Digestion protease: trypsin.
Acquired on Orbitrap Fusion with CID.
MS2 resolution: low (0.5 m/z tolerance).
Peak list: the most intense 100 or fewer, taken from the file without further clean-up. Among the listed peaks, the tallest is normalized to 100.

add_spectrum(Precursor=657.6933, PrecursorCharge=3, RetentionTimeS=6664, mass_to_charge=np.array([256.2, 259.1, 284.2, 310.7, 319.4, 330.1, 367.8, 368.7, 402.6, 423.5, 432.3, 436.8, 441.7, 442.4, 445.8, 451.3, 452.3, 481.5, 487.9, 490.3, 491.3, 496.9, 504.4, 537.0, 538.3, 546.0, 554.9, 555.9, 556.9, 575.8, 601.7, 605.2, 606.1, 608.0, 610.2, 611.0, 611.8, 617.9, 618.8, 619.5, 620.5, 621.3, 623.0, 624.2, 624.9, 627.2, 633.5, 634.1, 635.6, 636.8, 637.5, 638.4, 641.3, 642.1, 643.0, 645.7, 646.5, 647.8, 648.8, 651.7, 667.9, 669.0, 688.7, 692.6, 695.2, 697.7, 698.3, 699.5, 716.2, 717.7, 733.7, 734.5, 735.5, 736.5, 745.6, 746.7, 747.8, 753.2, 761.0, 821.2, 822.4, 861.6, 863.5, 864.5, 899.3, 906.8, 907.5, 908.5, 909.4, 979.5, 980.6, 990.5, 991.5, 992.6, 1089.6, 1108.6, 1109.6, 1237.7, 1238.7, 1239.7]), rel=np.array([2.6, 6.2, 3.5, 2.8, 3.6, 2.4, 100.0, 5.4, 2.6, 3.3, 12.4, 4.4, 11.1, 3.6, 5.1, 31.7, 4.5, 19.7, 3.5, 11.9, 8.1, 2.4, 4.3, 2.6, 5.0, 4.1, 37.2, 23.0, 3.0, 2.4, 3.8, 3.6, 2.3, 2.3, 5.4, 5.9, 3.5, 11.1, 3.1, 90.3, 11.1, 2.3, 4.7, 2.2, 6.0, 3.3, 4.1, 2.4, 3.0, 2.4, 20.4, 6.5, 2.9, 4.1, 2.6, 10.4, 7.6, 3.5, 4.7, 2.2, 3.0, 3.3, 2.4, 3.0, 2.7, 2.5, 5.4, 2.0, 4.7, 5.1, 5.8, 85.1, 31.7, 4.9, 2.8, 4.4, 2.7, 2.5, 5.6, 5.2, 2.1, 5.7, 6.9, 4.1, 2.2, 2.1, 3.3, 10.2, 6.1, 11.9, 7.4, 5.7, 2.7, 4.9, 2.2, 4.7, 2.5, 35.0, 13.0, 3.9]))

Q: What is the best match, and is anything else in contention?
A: [TMTpro]-TNLTSSAEEPWK[TMTpro]
Posterior probability: 99%
Other candidates: none

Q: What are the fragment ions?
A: y3++ or b4++ (367.8) | y8++ or b9++ (619.5) | y3+ or b4+ (734.5) | b8++ (554.9) | y8+ or b9+ (1237.7) | y1+ (451.3) | y2+ (637.5) | b7-H2O++ (481.5) | y4++ (432.3) | b7++ (490.3) | b7+ (979.5) | b6+ (908.5) | b7+ iso1 (980.6) | y4+ (863.5) | y2+ iso1 (638.4) | b6+ iso1 (909.4) | y5+ (992.6) | b8+ (1108.6) | y1+ iso1 (452.3) | b3+ (633.5) | y4+ iso1 (864.5) | b8+ iso1 (1109.6)

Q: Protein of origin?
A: Lysine-specific demethylase 6A (KDM6A, O15550), residues 622 to 633.

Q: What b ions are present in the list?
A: b3, b6, b7 and b8.

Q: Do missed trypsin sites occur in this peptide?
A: None.